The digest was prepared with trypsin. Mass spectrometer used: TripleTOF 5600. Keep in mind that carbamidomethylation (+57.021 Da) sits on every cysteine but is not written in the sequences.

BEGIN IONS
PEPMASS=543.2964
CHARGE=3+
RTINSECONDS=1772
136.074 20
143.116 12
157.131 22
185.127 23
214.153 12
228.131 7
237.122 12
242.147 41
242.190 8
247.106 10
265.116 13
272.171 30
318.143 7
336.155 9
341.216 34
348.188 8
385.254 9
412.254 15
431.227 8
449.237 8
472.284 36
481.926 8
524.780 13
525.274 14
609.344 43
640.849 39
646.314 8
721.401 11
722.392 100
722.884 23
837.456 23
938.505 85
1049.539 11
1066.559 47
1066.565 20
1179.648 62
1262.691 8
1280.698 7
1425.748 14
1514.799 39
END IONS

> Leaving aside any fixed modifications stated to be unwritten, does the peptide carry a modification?
Negative.

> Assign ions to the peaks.
y2 +PR 272.17, y3 +I 385.25, y4 +S 472.28, y5 +H 609.34, y7 +DI 837.46, y8 +T 938.51, y9 +Q 1066.57, y10 +L 1179.65, y11 +T 1280.70, y11^2 640.85, y12^2 +Y 722.39, y12^3 481.93, y13 +A 1514.80, b2 +IA 185.13, b3 +Y 348.19, b4 +T 449.24, y4-17^2 228.13, y9-17 1049.54, y9-18^2 524.78, y9-17^2 525.27, y11-18 1262.69, y12-18 1425.75, b4-18 431.23, a2 157.13, internal LQ-28 214.15, internal YT-28 237.12, internal LQ 242.15, internal YT-18 247.11, internal YT 265.12, internal AYT-18 318.14, internal AYT 336.16, imm Y 136.07

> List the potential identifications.
IAYTLQTDIHSIPR
P(correct): 99%